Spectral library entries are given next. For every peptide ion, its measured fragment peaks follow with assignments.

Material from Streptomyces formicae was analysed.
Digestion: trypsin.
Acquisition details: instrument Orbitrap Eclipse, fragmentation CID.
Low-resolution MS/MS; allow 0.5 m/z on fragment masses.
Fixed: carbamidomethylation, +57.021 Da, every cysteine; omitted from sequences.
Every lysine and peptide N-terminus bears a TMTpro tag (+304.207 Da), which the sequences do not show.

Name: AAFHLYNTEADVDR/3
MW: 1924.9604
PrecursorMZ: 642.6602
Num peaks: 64
246.16 16
352.27 4
366.20 38 b4(2+)
366.69 19
367.22 4
389.18 7 y3
404.30 3
422.74 24 b5(2+)
423.21 16
423.70 4
504.24 13 y4
504.76 14 b6(2+)
561.30 9 b7(2+)
561.77 8
575.22 5 y5
583.34 3
589.85 3
594.40 24 b3
595.35 10 b3+i
603.25 3
612.00 6 b8(2+)
617.09 20
625.31 3
631.00 4
631.37 5
667.31 4
667.83 4
676.37 6 b9(2+)
676.83 3
704.34 5 y6
705.35 4
731.46 6 b4
732.43 4
761.27 3
762.95 4
769.43 7 b11(2+)
769.92 6
770.47 3
805.42 8 y7
806.40 4 y7+i
832.95 3
841.38 7
841.95 100
876.93 12 b13(2+)
877.42 7
883.91 5
884.43 9
884.93 4
885.36 5
885.92 8
886.42 9
886.95 6
887.41 5
902.41 3 y8-17
919.42 14 y8
920.47 9 y8+i
1065.45 6 y9-17
1066.46 5 y9-17+i
1082.49 20 y9
1083.51 20
1084.50 5
1195.60 5 y10
1196.52 6
1279.63 3
Probability correct: 0.99

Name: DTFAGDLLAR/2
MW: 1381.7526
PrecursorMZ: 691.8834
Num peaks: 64
373.24 5
409.18 6
420.23 30 b1
451.29 11
458.81 9
472.33 78 y4
472.94 7
545.33 7
546.38 5
569.29 7 y5-18
571.35 11
621.44 6
639.33 5
642.72 5
643.11 7
644.42 7 y6
648.39 5
651.18 5
654.89 6
655.37 5
656.57 18
657.11 19
661.26 9
661.76 10
665.57 14
666.00 5
667.44 8
668.22 12 b3
669.86 8
670.98 8
673.52 5
673.90 8
674.37 9
674.76 5
679.66 5
682.94 37 precursor-18(2+)
715.13 6
715.60 7
738.83 9
739.32 13 b4
802.50 5
802.92 5
817.53 7
827.73 7
840.79 7
862.52 8 y8
911.51 100 b6
912.43 11 b6+i
916.65 11
963.58 56 y9
964.65 6 y9+i
1024.56 13 b7
1137.58 10 b8
1153.64 12
1157.47 7
1208.64 15 b9
1221.62 7
1222.66 32
1223.68 11
1224.59 12
1225.70 25
1226.65 34
1227.69 76
1228.65 38
Probability correct: 0.99